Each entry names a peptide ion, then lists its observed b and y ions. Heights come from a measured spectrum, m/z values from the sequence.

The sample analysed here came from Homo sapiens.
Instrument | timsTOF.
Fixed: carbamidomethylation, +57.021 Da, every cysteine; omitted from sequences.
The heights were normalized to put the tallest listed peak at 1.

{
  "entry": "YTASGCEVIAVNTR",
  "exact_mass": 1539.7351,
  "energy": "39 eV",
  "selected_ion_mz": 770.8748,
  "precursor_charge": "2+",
  "mz_array": [390.210,480.209,489.278,560.315,673.399,769.282,772.468,868.351,901.510,981.435,1052.472,1061.541,1118.562,1205.594],
  "intensity_array": [0.600,0.660,0.510,0.610,0.660,0.590,0.480,1.000,0.550,0.400,0.280,0.670,0.850,0.590],
  "assignment": ["y3","b5","y4","y5","y6","b7","y7","b8","y8","b9","b10","y9","y10","y11"]
}

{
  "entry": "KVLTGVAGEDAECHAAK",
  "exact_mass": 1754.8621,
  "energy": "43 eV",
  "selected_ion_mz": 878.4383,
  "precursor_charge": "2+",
  "mz_array": [341.255,442.302,586.277,598.392,669.429,786.356,901.383,970.520,1030.426,1041.557,1087.447,1158.484,1314.574],
  "intensity_array": [0.776,0.505,0.290,0.617,0.486,0.421,0.393,0.318,1.000,0.365,0.243,0.290,0.196],
  "assignment": ["b3","b4","y5","b6","b7","y7","y8","b10","y9","b11","y10","y11","y13"]
}

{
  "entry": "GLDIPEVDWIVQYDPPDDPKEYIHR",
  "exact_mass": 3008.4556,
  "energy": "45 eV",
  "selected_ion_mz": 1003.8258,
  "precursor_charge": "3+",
  "mz_array": [286.140,312.178,399.224,471.761,588.325,625.319,635.315,683.841,717.368,724.388,741.355,822.886,839.415,886.916,936.450,942.516,992.992,1057.542,1138.578,1143.545,1172.569,1193.079,1237.646,1257.600,1306.127,1362.669,1366.675,1644.765],
  "intensity_array": [1.000,0.649,0.253,0.437,0.115,0.569,0.535,0.730,0.443,0.345,0.489,0.431,0.471,0.471,0.489,0.523,0.316,0.281,0.419,0.362,0.494,0.368,0.644,0.466,0.862,0.121,0.287,0.241],
  "assignment": ["b3","y2","b4","y7 2+","y4","b6","y10 2+","y11 2+","y5","b7","y12 2+","y13 2+","b8","y14 2+","y15 2+","y7","y16 2+","y8","b10","y18 2+","y9","y19 2+","b11","y20 2+","y21 2+","y22 2+","y11","y13"]
}

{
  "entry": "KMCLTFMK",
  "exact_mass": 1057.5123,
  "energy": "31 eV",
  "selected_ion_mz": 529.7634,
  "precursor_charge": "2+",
  "mz_array": [278.153,425.222,526.269,533.257,634.305,639.353,781.374,799.384,912.414,930.425],
  "intensity_array": [0.860,0.237,0.785,0.709,0.893,0.742,0.484,0.839,1.000,0.688],
  "assignment": ["y2","y3","y4","b4","b5","y5","b6","y6","b7","y7"]
}

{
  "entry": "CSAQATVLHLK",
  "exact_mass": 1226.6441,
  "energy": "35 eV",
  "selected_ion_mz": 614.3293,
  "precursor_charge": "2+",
  "mz_array": [260.197,397.256,510.340,710.456,781.493,909.552],
  "intensity_array": [0.695,0.524,0.428,1.000,0.409,0.457],
  "assignment": ["y2","y3","y4","y6","y7","y8"]
}

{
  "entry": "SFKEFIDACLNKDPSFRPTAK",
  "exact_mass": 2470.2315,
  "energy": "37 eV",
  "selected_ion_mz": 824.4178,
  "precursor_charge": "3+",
  "mz_array": [363.203,416.250,452.256,492.245,630.838,639.314,719.420,767.396,784.874,806.452,860.428,867.425,903.505,916.970,938.462,990.504,1018.532,1055.025,1098.492,1119.073,1146.627,1260.670,1568.741],
  "intensity_array": [0.642,0.372,0.359,0.579,0.627,0.545,0.621,0.586,0.586,0.359,0.545,0.510,1.000,0.669,0.214,0.648,0.393,0.648,0.159,0.255,0.255,0.324,0.676],
  "assignment": ["b3","y4","y8 2+","b4","y11 2+","b5","y6","y13 2+","b13 2+","y7","y15 2+","b7","y8","y16 2+","b8","y17 2+","y9","y18 2+","b9","y19 2+","y10","y11","b13"]
}

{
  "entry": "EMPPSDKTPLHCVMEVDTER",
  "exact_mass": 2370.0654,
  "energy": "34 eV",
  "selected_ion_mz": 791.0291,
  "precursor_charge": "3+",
  "mz_array": [261.090,405.209,520.236,569.747,617.300,619.305,638.276,748.347,785.350,857.916,879.388,886.398,915.430,978.456,983.939,1007.472,1055.998,1138.487],
  "intensity_array": [0.551,0.754,0.500,0.508,0.729,0.356,0.839,0.687,1.000,0.475,0.491,0.085,0.848,0.229,0.076,0.441,0.746,0.373],
  "assignment": ["b2","y3","y4","y9 2+","b11 2+","y5","y10 2+","y6","b7","y14 2+","y7","b8","y15 2+","y8","b17 2+","y17 2+","y18 2+","y9"]
}

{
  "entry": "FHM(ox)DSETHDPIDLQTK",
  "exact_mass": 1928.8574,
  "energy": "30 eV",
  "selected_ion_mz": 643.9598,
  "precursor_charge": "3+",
  "mz_array": [432.170,465.251,489.303,501.193,533.780,558.706,584.304,607.233,717.414,721.288,763.272,777.830,814.467,823.372,841.859,864.319,929.494,1001.378,1066.553,1116.405],
  "intensity_array": [0.677,0.782,0.338,0.602,0.722,0.812,0.774,0.594,0.534,1.000,0.594,0.226,0.759,0.692,0.511,0.444,0.436,0.376,0.368,0.421],
  "assignment": ["b3","y8 2+","y4","b8 2+","y9 2+","b9 2+","y10 2+","b10 2+","y6","b12 2+","b6","b13 2+","y7","y14 2+","b14 2+","b7","y8","b8","y9","b9"]
}

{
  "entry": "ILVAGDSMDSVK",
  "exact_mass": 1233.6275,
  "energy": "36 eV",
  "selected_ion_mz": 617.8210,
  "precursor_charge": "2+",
  "mz_array": [227.175,326.244,333.213,448.240,579.281,666.313,781.340,838.361,909.398,1008.467,1121.551],
  "intensity_array": [0.142,0.219,0.239,0.611,0.397,0.170,0.219,0.526,1.000,0.765,0.275],
  "assignment": ["b2","b3","y3","y4","y5","y6","y7","y8","y9","y10","y11"]
}

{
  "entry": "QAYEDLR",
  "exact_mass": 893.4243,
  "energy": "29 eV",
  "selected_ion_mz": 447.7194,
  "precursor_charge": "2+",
  "mz_array": [288.203,363.166,403.230,532.273,695.336,720.320,766.373],
  "intensity_array": [0.774,0.241,0.416,0.467,1.000,0.315,0.498],
  "assignment": ["y2","b3","y3","y4","y5","b6","y6"]
}